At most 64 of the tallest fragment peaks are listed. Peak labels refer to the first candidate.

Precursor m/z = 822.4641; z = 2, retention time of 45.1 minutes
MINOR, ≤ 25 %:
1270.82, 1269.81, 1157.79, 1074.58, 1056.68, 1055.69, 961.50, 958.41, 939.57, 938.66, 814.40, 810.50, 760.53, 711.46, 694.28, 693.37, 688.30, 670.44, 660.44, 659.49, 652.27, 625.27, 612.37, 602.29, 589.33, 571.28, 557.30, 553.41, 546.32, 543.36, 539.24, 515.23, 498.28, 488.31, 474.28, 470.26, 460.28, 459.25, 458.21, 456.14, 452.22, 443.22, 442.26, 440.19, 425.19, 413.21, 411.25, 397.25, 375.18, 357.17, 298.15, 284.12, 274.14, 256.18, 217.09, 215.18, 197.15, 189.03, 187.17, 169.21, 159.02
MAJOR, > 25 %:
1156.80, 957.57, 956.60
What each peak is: 956.60 (y9); 957.57 (y9+i); 1156.80 (y11); 357.17 (b4-H2O); 375.18 (b4); 1157.79 (y11+i); 1055.69 (y10); 470.26 (b5-H2O); 571.28 (b6-H2O); 274.14 (b3); 1269.81 (y12); 670.44 (b7-H2O); 546.32 (y5); 760.53 (y7); 1270.82 (y12+i); 1056.68 (y10+i); 442.26 (y4-NH3); 939.57 (y9-NH3); 460.28 (a5); 488.31 (b5); 459.25 (y4); 659.49 (y6); 159.02 (b2); 938.66 (y9-H2O); 688.30 (b7); 589.33 (b6); 256.18 (b3-H2O)
Ranking: {"TGDTITVPVTLSNVVK": 0.99}
Modified residues: none | Formula: C72H126N18O25 | Explained intensity: 69% | Protein: Cellulosome anchoring protein cohesin region (Ccel_0728, B8I7V0) | Neutral mass: 1642.914 Da

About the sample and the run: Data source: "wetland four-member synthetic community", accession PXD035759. Sample details: organism: Ruminiclostridium cellulolyticum + Desulfovibrio vulgaris + Methanospirillum hungatei + Methanosaeta concilii; strain: H10 + Hildenborough + JF-1 + GP6; material: cells (quad-culture cell pellet); medium: modified VM medium with 10 g/L cellulose. The protease here was trypsin. Fragmentation by HCD; spectra measured on LTQ Orbitrap Elite. Fragments were measured at unit resolution, so match them within 0.5 m/z.